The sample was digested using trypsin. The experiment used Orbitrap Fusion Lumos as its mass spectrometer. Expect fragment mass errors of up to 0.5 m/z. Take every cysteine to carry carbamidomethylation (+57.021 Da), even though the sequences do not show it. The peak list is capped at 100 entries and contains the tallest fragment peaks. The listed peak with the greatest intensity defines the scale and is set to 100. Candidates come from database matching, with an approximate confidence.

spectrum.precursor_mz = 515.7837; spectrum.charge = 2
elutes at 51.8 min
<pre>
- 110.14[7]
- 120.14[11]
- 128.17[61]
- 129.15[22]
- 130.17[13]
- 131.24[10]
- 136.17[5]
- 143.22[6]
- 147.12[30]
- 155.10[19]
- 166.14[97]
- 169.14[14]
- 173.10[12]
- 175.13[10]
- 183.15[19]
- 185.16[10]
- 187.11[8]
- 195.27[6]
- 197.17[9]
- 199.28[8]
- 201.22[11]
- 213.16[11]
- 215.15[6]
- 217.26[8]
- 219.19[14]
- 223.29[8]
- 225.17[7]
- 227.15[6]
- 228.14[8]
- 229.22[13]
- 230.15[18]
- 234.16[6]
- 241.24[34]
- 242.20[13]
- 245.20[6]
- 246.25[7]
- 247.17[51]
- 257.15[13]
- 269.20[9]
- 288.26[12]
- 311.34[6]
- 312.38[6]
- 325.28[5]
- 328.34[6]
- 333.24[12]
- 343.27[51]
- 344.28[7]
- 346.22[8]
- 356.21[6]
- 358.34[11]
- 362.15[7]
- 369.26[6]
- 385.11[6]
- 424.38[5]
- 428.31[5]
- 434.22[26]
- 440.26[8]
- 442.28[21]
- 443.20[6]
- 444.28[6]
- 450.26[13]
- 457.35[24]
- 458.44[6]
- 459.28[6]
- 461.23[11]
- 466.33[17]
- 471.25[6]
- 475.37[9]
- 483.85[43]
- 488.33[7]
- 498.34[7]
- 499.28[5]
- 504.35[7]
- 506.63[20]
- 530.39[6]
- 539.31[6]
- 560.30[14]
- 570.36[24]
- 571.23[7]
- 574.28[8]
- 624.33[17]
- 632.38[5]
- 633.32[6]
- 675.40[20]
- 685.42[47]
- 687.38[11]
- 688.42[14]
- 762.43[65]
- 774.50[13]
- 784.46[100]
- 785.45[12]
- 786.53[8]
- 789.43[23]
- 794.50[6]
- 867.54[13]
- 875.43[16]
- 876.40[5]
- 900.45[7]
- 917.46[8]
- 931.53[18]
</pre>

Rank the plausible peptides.
VM[Oxidation]VDINPVK
Match confidence: 99%

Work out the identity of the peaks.
147.12 [y1+], 219.19 [a2+], 228.14 [y2-H2O+], 246.25 [y2+], 247.17 [b2+], 325.28 [y3-H2O+], 328.34 [b3-H2O+], 343.27 [y3+], 346.22 [b3+], 440.26 [y4-NH3+], 457.35 [y4+], 458.44 [y4+ M+1], 461.23 [b4+], 466.33 [y8++], 570.36 [y5+], 571.23 [y5+ M+1], 574.28 [b5+], 685.42 [y6+], 688.42 [b6+], 784.46 [y7+], 867.54 [b8-NH3+], 931.53 [y8+]

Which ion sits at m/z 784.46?
m/z 784.46 represents y7+, namely the last 7 residues (VDINPVK), charge 1+.

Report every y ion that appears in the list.
y1, y2, y3, y4, y5, y6, y7 and y8.

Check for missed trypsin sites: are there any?
Zero.